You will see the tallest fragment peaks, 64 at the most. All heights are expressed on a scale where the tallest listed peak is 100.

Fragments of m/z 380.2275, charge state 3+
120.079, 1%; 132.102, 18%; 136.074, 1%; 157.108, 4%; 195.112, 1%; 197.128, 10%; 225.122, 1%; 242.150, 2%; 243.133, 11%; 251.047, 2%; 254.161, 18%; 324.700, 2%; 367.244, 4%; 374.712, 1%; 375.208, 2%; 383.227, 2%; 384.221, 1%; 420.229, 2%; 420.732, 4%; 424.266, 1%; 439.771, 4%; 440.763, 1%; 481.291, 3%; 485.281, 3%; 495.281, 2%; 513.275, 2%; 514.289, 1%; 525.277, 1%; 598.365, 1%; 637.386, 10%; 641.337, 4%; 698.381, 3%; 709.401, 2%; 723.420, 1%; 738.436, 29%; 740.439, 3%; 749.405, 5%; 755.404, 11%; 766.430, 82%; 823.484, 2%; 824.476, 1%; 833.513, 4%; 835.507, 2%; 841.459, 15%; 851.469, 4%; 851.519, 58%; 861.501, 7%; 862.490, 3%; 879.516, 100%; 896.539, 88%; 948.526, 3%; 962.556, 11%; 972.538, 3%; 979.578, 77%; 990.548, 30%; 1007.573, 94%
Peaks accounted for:
132.102 y1
254.161 b2
367.244 b3
424.266 b4
481.291 b5
637.386 b6
766.430 b7
879.516 b8
1007.573 b9
242.150 y2-H2O
243.133 y2-NH3
698.381 y6-NH3
755.404 y7-NH3
749.405 b7-NH3
374.712 b7-H2O++
375.208 b7-NH3++
861.501 b8-H2O
862.490 b8-NH3
990.548 b9-NH3
495.281 b9-H2O++
738.436 a7
851.519 a8
979.578 a9
Leading candidate: RPLGGRELQL
Match probability: 0.99
Modifications: none
Molecular formula: C49H87N17O14
Calculated mass: 1137.6618 Da
Matched intensity: 75%
Backbone bonds with an ion: 8 of 9
Source protein: E3 ubiquitin-protein ligase HUWE1 (HUWE1, Q7Z6Z7)
Position in protein: 3698-3707
Protein's organism: Homo sapiens
Neutral mass: 1137.661 Da
Residues whose order the peaks leave open: R1-P2

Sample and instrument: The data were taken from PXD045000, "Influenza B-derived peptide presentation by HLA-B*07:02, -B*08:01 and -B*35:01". This sample is of Homo sapiens origin. Digestion: none; peptides measured without protease treatment. Instrument used: Q Exactive.